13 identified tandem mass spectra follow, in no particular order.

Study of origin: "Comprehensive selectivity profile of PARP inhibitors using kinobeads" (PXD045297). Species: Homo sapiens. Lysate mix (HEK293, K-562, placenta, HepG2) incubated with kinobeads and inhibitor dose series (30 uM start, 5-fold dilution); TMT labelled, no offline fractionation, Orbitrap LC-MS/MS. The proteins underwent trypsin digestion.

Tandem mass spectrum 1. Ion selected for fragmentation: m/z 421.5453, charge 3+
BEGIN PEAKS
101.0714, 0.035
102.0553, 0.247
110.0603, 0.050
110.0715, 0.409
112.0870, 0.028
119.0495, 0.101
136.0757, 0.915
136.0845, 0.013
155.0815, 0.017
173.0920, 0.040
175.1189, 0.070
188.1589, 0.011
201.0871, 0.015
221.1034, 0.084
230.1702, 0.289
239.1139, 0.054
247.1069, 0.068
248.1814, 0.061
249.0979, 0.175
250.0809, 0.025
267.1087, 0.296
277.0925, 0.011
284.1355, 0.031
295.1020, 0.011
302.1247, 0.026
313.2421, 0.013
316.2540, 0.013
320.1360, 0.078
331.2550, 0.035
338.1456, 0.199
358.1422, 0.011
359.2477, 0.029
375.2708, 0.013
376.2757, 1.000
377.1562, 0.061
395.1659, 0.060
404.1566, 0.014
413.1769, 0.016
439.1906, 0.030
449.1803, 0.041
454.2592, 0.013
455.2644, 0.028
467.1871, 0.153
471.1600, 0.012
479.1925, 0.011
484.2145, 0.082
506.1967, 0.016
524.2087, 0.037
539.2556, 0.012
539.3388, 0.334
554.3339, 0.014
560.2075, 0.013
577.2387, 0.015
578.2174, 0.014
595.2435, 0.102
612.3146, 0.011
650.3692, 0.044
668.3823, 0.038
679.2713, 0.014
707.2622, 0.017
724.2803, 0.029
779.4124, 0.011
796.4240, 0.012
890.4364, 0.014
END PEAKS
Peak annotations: [(376.2757, "y1"), (136.0757, "imm. Y"), (110.0715, "imm. H"), (539.3388, "y2"), (267.1087, "int. EH"), (230.1702, "cleaved tag"), (102.0553, "imm. E"), (338.1456, "b3"), (249.0979, "int. EH-H2O"), (467.1871, "b4"), (595.2435, "b5"), (320.1360, "b3-H2O"), (377.1562, "int. HEQ-H2O"), (395.1659, "int. HEQ"), (239.1139, "int. EH-CO"), (650.3692, "y3-H2O"), (449.1803, "b4-H2O"), (173.0920, "a2"), (668.3823, "y3"), (524.2087, "int. EHEQ"), (101.0714, "imm. Q"), (439.1906, "a4"), (359.2477, "y1-NH3"), (707.2622, "b6-NH3"), (577.2387, "b5-H2O"), (201.0871, "b2"), (578.2174, "b5-NH3"), (779.4124, "y4-NH3")]
Match: AEHEQEYK(tmt), probability 0.99
Precursor error: -0.1 ppm | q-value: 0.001

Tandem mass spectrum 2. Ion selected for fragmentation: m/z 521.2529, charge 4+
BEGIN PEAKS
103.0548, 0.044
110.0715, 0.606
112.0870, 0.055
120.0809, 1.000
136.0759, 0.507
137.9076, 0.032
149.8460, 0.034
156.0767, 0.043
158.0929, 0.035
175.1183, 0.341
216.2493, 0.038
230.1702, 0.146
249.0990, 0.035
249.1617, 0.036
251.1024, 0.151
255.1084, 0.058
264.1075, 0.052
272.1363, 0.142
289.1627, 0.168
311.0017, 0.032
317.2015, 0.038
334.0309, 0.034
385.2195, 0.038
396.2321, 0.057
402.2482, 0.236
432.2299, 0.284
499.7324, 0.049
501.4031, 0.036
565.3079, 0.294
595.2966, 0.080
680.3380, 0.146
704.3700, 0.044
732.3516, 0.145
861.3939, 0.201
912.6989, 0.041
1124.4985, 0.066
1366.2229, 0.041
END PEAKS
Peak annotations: [(120.0809, "imm. F"), (110.0715, "imm. H"), (136.0759, "imm. Y"), (175.1183, "y1"), (565.3079, "y4"), (432.2299, "b2"), (402.2482, "y3"), (861.3939, "b5"), (289.1627, "y2"), (230.1702, "cleaved tag"), (680.3380, "y5"), (732.3516, "b4"), (272.1363, "y2-NH3"), (595.2966, "b3"), (1124.4985, "b8-H2O"), (112.0870, "imm. R-NH3"), (499.7324, "b6^2+"), (317.2015, "b1"), (385.2195, "y3-NH3"), (158.0929, "y1-NH3")]
Match: (tmt)-SDYHEHGSLFDYLNR, probability 0.99
Precursor error: +0.9 ppm | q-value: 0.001

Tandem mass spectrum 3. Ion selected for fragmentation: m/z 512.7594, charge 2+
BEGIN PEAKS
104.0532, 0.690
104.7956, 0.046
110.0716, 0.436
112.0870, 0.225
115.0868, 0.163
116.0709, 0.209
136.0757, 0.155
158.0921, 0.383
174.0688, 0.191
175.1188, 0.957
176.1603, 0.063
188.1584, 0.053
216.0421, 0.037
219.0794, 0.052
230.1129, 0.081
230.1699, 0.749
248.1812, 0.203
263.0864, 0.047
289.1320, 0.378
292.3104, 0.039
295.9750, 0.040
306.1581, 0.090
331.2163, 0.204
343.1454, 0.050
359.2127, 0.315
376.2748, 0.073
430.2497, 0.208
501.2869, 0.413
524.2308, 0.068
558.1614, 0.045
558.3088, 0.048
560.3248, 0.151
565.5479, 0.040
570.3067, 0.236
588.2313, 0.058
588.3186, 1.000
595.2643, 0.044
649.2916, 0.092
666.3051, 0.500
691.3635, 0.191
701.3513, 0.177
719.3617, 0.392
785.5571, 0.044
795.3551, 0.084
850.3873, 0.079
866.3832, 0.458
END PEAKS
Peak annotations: [(588.3186, "b4"), (175.1188, "y1"), (230.1699, "cleaved tag"), (104.0532, "imm. M"), (666.3051, "y6"), (501.2869, "b3"), (719.3617, "b5"), (158.0921, "y1-NH3"), (289.1320, "y2-NH3"), (359.2127, "b1"), (570.3067, "b4-H2O"), (112.0870, "imm. R-NH3"), (430.2497, "b2"), (331.2163, "a1"), (691.3635, "a5"), (701.3513, "b5-H2O"), (560.3248, "a4"), (306.1581, "y2"), (230.1129, "int. AAS"), (524.2308, "y4"), (219.0794, "int. SM"), (263.0864, "int. MM"), (595.2643, "y5")]
Match: (tmt)-EAASMMR, probability 0.99
Precursor error: -0.2 ppm | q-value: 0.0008

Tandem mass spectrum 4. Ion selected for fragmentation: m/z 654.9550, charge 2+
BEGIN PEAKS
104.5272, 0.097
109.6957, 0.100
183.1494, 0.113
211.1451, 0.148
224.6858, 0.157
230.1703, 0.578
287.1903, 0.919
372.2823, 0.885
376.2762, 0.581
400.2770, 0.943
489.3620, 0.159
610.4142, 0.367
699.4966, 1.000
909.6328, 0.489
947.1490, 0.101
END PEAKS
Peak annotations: [(699.4966, "y4"), (400.2770, "b2"), (287.1903, "b1"), (372.2823, "a2"), (376.2762, "y1"), (230.1703, "cleaved tag"), (909.6328, "y6"), (610.4142, "b4"), (489.3620, "y2"), (211.1451, "int. IP"), (183.1494, "int. IP-CO")]
Match: (tmt)-GIPLPLIK(tmt), probability 0.99
Precursor error: +0.6 ppm | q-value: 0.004

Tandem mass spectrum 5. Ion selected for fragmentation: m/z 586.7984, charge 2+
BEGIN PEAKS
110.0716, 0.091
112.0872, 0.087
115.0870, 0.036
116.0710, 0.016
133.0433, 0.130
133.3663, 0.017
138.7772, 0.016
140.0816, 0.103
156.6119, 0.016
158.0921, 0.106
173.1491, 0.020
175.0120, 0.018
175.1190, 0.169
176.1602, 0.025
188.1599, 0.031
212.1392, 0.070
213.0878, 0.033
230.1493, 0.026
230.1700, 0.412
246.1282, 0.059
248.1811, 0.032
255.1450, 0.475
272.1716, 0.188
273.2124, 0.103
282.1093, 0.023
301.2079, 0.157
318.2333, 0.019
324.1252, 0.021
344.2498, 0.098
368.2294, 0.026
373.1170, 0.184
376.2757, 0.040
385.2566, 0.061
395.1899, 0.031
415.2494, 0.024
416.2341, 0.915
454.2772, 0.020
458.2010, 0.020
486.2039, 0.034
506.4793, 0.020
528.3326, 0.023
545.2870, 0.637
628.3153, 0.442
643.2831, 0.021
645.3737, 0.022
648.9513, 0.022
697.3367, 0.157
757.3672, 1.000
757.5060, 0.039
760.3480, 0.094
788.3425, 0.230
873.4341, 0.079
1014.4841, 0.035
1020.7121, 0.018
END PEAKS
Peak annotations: [(757.3672, "y6"), (416.2341, "b2"), (545.2870, "y4"), (255.1450, "y2-NH3"), (628.3153, "b4"), (230.1700, "cleaved tag"), (788.3425, "b5"), (272.1716, "y2"), (373.1170, "int. PDC(cam)"), (175.1190, "y1"), (301.2079, "b1"), (133.0433, "imm. C(cam)"), (158.0921, "y1-NH3"), (273.2124, "a1"), (760.3480, "a5"), (112.0872, "imm. R-NH3"), (385.2566, "y3"), (486.2039, "int. PDC(cam)L"), (213.0878, "int. DP"), (368.2294, "y3-NH3"), (643.2831, "y5-NH3")]
Match: (tmt)-ADPDC(cam)LPR, probability 0.99
Precursor error: -3.1 ppm | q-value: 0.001

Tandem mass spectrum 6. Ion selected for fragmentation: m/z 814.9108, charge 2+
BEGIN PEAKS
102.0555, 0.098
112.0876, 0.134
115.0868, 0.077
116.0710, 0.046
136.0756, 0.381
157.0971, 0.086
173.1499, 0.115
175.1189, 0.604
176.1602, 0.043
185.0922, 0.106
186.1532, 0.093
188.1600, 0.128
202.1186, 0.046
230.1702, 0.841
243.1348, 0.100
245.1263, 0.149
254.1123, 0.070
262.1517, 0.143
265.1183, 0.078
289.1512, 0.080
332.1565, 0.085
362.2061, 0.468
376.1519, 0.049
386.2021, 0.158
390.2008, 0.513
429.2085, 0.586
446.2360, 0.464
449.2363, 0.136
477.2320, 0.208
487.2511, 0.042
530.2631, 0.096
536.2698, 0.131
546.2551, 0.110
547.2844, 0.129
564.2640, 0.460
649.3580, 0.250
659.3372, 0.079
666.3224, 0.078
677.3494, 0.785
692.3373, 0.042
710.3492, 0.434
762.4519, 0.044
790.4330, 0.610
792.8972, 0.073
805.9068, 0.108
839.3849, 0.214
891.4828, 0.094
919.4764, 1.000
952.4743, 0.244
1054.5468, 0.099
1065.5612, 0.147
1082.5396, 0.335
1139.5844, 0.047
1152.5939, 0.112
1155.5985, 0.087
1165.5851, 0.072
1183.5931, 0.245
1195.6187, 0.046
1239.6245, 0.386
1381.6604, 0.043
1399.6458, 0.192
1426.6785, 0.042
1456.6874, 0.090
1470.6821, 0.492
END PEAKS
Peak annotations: [(919.4764, "b6"), (230.1702, "cleaved tag"), (677.3494, "b4"), (790.4330, "b5"), (175.1189, "y1"), (429.2085, "y4-NH3"), (390.2008, "b1"), (362.2061, "a1"), (446.2360, "y4"), (564.2640, "b3"), (710.3492, "y6"), (1239.6245, "y11"), (136.0756, "imm. Y"), (1082.5396, "b7"), (649.3580, "a4"), (1183.5931, "b8"), (952.4743, "y8"), (839.3849, "y7"), (477.2320, "b2"), (245.1263, "y2-NH3"), (1065.5612, "y9"), (262.1517, "y2"), (449.2363, "a2"), (112.0876, "imm. R-NH3"), (536.2698, "a3"), (547.2844, "y5"), (1152.5939, "y10"), (546.2551, "b3-H2O"), (805.9068, "precursor-H2O^2+"), (185.0922, "int. PS"), (243.1348, "int. LE"), (1054.5468, "a7"), (102.0555, "imm. E"), (530.2631, "y5-NH3"), (891.4828, "a6"), (1155.5985, "a8"), (157.0971, "int. PS-CO"), (332.1565, "y3-NH3"), (659.3372, "b4-H2O"), (265.1183, "int. YT"), (1165.5851, "b8-H2O"), (692.3373, "y6-H2O")]
Match: (tmt)-C(cam)SSLLEYTPSSR, probability 0.99
Precursor error: -0.5 ppm | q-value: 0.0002

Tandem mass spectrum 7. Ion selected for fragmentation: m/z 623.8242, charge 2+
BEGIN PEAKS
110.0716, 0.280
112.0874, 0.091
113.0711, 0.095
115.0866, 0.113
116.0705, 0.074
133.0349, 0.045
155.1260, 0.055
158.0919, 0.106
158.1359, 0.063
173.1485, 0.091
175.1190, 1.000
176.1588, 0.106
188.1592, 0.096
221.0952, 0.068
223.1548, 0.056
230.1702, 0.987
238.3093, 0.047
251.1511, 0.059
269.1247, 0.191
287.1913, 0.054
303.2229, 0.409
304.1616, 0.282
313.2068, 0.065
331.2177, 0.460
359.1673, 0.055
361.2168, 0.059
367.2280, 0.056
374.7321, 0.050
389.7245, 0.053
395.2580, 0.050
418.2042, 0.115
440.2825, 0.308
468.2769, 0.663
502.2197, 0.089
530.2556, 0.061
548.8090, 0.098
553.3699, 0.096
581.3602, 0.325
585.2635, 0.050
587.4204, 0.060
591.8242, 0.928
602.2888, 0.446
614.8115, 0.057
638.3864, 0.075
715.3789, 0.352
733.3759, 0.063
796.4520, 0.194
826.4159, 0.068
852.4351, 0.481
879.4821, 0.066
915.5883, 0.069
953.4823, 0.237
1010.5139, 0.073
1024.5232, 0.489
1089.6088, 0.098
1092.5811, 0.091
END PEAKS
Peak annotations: [(175.1190, "y1"), (230.1702, "cleaved tag"), (591.8242, "precursor-CH4SO^2+"), (468.2769, "b2"), (852.4351, "y8-CH4SO"), (331.2177, "b1"), (602.2888, "y6-CH4SO"), (303.2229, "a1"), (581.3602, "b3"), (440.2825, "a2"), (304.1616, "y2"), (110.0716, "imm. H"), (796.4520, "b6"), (158.0919, "y1-NH3"), (553.3699, "a3"), (112.0874, "imm. R-NH3"), (638.3864, "b4"), (361.2168, "b5-H2O^2+"), (251.1511, "int. HL"), (223.1548, "int. HL-CO"), (389.7245, "b6-H2O^2+")]
Match: (tmt)-THLGTGM(ox)ER, probability 0.99
Precursor error: -0.0 ppm | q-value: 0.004

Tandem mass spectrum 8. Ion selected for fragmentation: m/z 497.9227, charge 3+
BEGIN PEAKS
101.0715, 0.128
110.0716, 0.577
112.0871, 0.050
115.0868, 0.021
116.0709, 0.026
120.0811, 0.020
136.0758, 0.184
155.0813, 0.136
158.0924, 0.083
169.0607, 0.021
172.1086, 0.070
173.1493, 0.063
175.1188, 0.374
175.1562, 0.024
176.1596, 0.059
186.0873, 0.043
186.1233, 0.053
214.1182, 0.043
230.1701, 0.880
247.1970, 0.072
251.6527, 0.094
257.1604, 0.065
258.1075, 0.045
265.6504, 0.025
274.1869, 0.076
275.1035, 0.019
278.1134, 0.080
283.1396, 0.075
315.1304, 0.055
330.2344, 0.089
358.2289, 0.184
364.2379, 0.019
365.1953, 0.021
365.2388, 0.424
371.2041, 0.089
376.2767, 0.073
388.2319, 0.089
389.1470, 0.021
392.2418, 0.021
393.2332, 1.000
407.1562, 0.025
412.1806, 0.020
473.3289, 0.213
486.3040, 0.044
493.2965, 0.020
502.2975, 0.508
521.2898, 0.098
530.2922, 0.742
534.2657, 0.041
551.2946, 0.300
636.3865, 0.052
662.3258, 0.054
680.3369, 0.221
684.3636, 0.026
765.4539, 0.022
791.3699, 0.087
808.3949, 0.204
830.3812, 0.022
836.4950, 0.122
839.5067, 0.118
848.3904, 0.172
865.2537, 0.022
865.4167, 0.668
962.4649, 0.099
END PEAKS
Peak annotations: [(393.2332, "b1"), (230.1701, "cleaved tag"), (530.2922, "b2"), (865.4167, "y7"), (110.0716, "imm. H"), (502.2975, "a2"), (365.2388, "a1"), (175.1188, "y1"), (551.2946, "y4"), (680.3369, "y5"), (808.3949, "y6"), (136.0758, "imm. Y"), (848.3904, "y7-NH3"), (155.0813, "int. PG"), (101.0715, "imm. Q"), (962.4649, "y8"), (388.2319, "y3"), (371.2041, "y3-NH3"), (791.3699, "y6-NH3"), (158.0924, "y1-NH3"), (278.1134, "int. YN"), (274.1869, "y2"), (283.1396, "int. PGQ"), (257.1604, "y2-NH3"), (315.1304, "int. GQE"), (662.3258, "y5-H2O"), (186.1233, "int. NV-CO"), (112.0871, "imm. R-NH3"), (258.1075, "int. QE"), (186.0873, "int. GQ"), (214.1182, "int. NV"), (534.2657, "y4-NH3"), (684.3636, "b4"), (407.1562, "int. EYN"), (265.6504, "b2^2+"), (389.1470, "int. EYN-H2O"), (412.1806, "int. PGQE")]
Match: (tmt)-YHPGQEYNVR, probability 0.99
Precursor error: -0.4 ppm | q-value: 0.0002

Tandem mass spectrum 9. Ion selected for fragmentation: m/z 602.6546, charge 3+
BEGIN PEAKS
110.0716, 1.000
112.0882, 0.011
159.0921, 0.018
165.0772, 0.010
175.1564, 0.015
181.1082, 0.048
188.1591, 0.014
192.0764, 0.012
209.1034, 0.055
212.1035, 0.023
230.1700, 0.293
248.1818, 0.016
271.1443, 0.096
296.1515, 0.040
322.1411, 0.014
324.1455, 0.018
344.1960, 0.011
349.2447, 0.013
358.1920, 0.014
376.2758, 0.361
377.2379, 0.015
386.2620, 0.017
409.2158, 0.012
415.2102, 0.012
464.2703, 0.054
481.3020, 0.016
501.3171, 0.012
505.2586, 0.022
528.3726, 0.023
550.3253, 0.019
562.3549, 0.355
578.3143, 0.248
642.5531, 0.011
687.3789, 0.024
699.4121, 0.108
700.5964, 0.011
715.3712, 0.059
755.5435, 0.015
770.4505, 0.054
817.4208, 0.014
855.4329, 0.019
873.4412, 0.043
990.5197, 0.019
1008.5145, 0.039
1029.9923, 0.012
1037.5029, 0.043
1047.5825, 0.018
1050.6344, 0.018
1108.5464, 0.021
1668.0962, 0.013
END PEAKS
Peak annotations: [(110.0716, "imm. H"), (376.2758, "y1"), (562.3549, "y2"), (230.1700, "cleaved tag"), (578.3143, "b3"), (699.4121, "y3"), (715.3712, "b4"), (209.1034, "int. AH"), (464.2703, "b2"), (770.4505, "y4"), (181.1082, "int. AH-CO"), (873.4412, "b6"), (296.1515, "int. HW-CO"), (687.3789, "a4"), (855.4329, "b6-H2O"), (324.1455, "int. HW"), (159.0921, "imm. W"), (377.2379, "b1"), (358.1920, "b4^2+"), (322.1411, "int. TGY"), (349.2447, "a1")]
Match: (tmt)-FSNHTGYAHWK(tmt), probability 0.99
Precursor error: +0.3 ppm | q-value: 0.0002

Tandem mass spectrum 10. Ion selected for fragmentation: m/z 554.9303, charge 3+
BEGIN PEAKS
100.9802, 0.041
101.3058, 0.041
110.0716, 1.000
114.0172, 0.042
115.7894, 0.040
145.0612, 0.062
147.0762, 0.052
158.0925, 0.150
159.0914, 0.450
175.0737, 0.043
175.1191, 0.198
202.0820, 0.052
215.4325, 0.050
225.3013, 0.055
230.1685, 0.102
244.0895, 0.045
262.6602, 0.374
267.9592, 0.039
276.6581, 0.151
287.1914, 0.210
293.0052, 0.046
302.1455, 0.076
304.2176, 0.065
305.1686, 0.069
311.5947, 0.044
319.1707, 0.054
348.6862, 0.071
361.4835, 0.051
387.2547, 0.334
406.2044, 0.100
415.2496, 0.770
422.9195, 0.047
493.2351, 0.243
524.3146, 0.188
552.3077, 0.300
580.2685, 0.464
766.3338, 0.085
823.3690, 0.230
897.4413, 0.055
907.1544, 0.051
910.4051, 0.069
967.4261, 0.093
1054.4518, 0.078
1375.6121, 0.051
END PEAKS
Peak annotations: [(110.0716, "imm. H"), (415.2496, "b2"), (580.2685, "y6"), (159.0914, "imm. W"), (387.2547, "a2"), (552.3077, "b3"), (493.2351, "y5"), (823.3690, "y8"), (287.1914, "b1"), (175.1191, "y1"), (524.3146, "a3"), (276.6581, "b3^2+"), (158.0925, "y1-NH3"), (230.1685, "cleaved tag"), (406.2044, "y4"), (967.4261, "y10"), (1054.4518, "y11"), (302.1455, "y3-NH3"), (348.6862, "b5^2+"), (305.1686, "b4^2+"), (910.4051, "y9"), (145.0612, "int. GS"), (897.4413, "b8"), (319.1707, "y3"), (202.0820, "int. GSG")]
Match: (tmt)-GQHGSGSGWSSSSGR, probability 0.99
Precursor error: -1.1 ppm | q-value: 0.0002

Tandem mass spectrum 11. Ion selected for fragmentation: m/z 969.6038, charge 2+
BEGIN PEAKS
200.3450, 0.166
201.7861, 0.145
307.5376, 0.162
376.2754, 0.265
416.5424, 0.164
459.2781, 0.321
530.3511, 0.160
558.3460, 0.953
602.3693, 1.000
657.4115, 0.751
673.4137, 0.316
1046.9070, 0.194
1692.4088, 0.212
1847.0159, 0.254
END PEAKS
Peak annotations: [(602.3693, "y3"), (558.3460, "b4"), (657.4115, "b5"), (459.2781, "b3"), (673.4137, "y4"), (376.2754, "y1"), (530.3511, "a4")]
Match: (tmt)-GATVVPIVSVLAPEK(tmt), probability 0.90
Precursor error: -1.9 ppm | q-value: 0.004

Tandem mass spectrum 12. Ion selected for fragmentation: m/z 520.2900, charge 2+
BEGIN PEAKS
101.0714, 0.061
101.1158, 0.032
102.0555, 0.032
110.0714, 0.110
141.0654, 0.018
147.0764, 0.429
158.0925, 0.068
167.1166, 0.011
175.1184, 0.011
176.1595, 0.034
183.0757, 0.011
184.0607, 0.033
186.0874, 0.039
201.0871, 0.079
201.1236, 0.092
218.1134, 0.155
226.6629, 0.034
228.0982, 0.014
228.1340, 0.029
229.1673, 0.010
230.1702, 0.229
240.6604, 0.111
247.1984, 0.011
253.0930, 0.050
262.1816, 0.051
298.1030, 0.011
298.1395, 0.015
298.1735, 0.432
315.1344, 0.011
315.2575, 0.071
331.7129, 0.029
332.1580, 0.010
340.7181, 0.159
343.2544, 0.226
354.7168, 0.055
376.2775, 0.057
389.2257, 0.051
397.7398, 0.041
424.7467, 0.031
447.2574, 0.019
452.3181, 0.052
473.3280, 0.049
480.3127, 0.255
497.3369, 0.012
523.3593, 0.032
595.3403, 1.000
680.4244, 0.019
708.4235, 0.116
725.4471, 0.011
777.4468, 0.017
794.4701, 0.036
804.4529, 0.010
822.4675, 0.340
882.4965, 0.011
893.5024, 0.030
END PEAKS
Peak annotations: [(595.3403, "b3"), (147.0764, "y1"), (822.4675, "b5"), (480.3127, "b2"), (230.1702, "cleaved tag"), (343.2544, "b1"), (218.1134, "y2"), (708.4235, "b4"), (110.0714, "imm. H"), (201.0871, "y2-NH3"), (315.2575, "a1"), (158.0925, "int. NA-CO"), (101.0714, "imm. Q"), (354.7168, "b4^2+"), (452.3181, "a2"), (253.0930, "int. HD"), (186.0874, "int. NA"), (794.4701, "a5"), (893.5024, "b6"), (228.1340, "int. IN"), (447.2574, "b6^2+"), (680.4244, "a4"), (332.1580, "y3"), (804.4529, "b5-H2O")]
Match: (tmt)-LHDINAQ, probability 0.98
Precursor error: -0.6 ppm | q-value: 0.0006

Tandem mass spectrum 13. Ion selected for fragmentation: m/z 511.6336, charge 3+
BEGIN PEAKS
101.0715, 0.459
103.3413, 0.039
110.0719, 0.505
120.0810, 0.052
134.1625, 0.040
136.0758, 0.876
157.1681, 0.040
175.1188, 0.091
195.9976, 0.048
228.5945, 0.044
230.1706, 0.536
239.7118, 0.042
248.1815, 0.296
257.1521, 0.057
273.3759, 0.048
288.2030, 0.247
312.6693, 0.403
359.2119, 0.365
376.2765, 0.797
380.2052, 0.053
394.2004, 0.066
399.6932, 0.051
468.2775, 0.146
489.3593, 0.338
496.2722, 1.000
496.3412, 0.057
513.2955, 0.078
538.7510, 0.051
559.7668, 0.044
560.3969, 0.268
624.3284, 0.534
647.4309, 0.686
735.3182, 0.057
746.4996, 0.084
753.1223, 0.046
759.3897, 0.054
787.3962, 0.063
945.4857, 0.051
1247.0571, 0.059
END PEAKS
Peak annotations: [(496.2722, "b2"), (136.0758, "imm. Y"), (376.2765, "y1"), (647.4309, "y4"), (230.1706, "cleaved tag"), (624.3284, "b3"), (110.0719, "imm. H"), (101.0715, "imm. Q"), (312.6693, "b3^2+"), (359.2119, "b1"), (489.3593, "y2"), (560.3969, "y3"), (468.2775, "a2"), (746.4996, "y5"), (394.2004, "b4^2+"), (787.3962, "b4")]
Match: (tmt)-EHQYVSAIK(tmt), probability 0.99
Precursor error: +1.7 ppm | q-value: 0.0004